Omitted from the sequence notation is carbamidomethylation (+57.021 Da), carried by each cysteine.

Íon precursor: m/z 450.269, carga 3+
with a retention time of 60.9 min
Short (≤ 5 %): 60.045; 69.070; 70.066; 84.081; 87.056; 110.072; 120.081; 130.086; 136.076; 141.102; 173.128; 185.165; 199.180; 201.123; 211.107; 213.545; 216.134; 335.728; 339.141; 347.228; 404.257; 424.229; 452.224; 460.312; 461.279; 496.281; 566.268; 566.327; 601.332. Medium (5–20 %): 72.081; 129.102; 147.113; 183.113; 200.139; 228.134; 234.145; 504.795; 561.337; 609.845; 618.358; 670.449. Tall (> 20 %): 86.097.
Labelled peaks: S immonium at 60.05, P immonium at 70.07, K-NH3 immonium at 84.08, L/I immonium at 86.10, N immonium at 87.06, H immonium at 110.07, y1-H2O at 129.10, y1-NH3 at 130.09, y1 at 147.11, int IS-CO at 173.13, int IS-H2O at 183.11, a2 at 200.14, int IS at 201.12, b2-NH3 at 211.11, y2-H2O at 216.13, b2 at 228.13, y2 at 234.15, y6^2+ at 335.73, int SNH at 339.14, y3 at 347.23, y7^2+ at 404.26, int ISNH at 452.22, y4 at 460.31, y8^2+ at 461.28, y9-NH3^2+ at 496.28, y9^2+ at 504.80, y10^2+ at 561.34, y11-NH3^2+ at 609.85, y11^2+ at 618.36, y6 at 670.45
Peptide call: INISNHPLILSK
Confidence: very strong, 99%
Chemical formula: C61H105N17O17; Calculated monoisotopic mass: 1347.7874 Da; Bonds covered: 10 of 11; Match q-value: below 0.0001; Protein match: uracil phosphoribosyltransferase (CNAG_02344, J9VUW0); Residues: 4-15; Taxon: Cryptococcus neoformans; Neutral mass: 1347.785 Da; Residues whose order the peaks leave open: P7-L8

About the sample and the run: Biological source: Cryptococcus neoformans VNI. The sample: strain: clinical isolate 2807 (VNI); material: cytoplasmic protein extract of yeast cells; medium: minimal medium. Proteolysis was carried out with trypsin. Which instrument? Q Exactive HF.